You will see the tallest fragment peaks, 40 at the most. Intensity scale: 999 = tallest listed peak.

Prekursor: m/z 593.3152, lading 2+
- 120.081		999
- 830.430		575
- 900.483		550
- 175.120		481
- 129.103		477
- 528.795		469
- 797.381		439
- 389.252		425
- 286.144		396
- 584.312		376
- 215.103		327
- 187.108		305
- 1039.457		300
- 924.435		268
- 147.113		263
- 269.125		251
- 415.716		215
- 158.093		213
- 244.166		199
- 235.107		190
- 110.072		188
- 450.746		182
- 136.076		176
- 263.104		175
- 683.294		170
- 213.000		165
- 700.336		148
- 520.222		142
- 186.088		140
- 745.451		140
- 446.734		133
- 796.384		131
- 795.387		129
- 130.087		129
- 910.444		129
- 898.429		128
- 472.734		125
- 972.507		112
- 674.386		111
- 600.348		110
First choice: ERPEIGDTIR
Match probability: 0.99
Runners-up: n/a
Modifications: none
Chemical formula: C49H84N16O18
Matched intensity: 34%
Bond coverage: 6 of 9
Protein: Chaperone Ric-8B (ric8b, Q6DRJ9)
Protein's organism: Danio rerio
Stretches of unproven order: P3-E4, I5-D7
Identified fragments:
158.093,y1-NH3
175.120,y1
269.125,b2-NH3
389.252,y3
450.746,y8^2+
528.795,y9^2+
584.312,p-H2O^2+
674.386,y6
797.381,b7
898.429,b8
900.483,y8

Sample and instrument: Origin (species): Danio rerio. Sample details: material: gastrointestinal tract. The protease used was trypsin. MS instrument: Q Exactive HF | fragmentation: HCD.